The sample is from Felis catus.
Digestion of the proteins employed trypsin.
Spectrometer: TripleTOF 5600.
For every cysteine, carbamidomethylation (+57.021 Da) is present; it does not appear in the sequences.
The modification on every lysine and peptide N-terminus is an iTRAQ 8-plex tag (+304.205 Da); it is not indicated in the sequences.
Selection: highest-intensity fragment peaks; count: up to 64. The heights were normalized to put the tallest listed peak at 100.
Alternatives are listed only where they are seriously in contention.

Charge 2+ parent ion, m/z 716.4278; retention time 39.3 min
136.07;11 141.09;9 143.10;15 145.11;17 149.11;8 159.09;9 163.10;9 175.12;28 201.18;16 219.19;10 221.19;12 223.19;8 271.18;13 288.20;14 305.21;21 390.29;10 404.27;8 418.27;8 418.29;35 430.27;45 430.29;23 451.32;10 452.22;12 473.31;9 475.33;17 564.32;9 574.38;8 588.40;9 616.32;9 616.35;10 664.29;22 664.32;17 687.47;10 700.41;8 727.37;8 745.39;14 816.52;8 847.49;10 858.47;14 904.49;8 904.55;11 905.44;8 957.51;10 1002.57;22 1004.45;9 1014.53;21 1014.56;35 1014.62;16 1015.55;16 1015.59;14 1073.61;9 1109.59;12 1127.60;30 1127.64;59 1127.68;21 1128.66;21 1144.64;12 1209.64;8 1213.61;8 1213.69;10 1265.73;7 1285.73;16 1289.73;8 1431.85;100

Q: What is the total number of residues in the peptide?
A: It has 11 residues.

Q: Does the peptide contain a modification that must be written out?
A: No modification to report.

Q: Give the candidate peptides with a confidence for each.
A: LGVLEADAAIR, 99%

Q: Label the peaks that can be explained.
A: y1 = 175.12 | y2-17 = 271.18 | y2 = 288.20 | b1 = 418.29 | y4 = 430.27 | b3 = 574.38 | y6 = 616.35 | b4 = 687.47 | y7-18 = 727.37 | y7 = 745.39 | b5 = 816.52 | y8 = 858.47 | b7 = 1002.57 | y10 = 1014.56 | b8 = 1073.61 | b9 = 1144.64 | p = 1431.85

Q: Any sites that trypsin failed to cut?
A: Missed cleavages: none.

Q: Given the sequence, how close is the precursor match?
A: The calculated m/z is 716.4273, so the error is +0.7 ppm.

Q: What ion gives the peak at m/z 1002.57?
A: The peak at m/z 1002.57 is the ion b7, which here means the first 7 residues (LGVLEAD), charge 1+.